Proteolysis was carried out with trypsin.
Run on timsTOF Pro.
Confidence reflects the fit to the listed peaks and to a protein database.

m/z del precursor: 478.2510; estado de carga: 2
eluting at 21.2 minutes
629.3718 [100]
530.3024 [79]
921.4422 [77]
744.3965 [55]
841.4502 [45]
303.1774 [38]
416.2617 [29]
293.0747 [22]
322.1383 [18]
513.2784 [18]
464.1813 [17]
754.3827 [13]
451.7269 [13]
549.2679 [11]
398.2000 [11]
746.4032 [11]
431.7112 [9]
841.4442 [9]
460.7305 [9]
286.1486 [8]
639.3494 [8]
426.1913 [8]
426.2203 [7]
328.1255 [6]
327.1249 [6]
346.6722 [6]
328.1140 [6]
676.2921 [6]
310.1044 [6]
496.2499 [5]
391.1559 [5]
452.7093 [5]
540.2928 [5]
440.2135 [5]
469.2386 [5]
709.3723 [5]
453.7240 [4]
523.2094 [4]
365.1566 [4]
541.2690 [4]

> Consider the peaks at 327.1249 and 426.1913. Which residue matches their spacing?
The gap comes to 99.0664. The residue that fits is valine (V), residue mass 99.0684.

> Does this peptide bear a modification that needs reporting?
No modifications to list.

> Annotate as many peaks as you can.
y3 303.1774 | y4 416.2617 | y5 530.3024 | y6 629.3718 | y7 744.3965 | y8 841.4502 | b3 327.1249 | b4 426.1913 | y3-NH3 286.1486 | y5-NH3 513.2784 | b3-NH3 310.1044 | b5-NH3 523.2094 | a4 398.2000 | p-H2O(2+) 469.2386

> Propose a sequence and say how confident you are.
NPDVNLGAR
Est. probability: 99%
Not ruled out: nothing close

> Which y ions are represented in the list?
y3, y4, y5, y6, y7 and y8.

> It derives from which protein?
RagB/SusD family nutrient uptake outer membrane protein (BKM63_00025, A0A1J7BYA9), residues 512 to 520.

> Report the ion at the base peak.
The peak at m/z 629.3718 is y6: the last 6 residues (VNLGAR), charge 1+.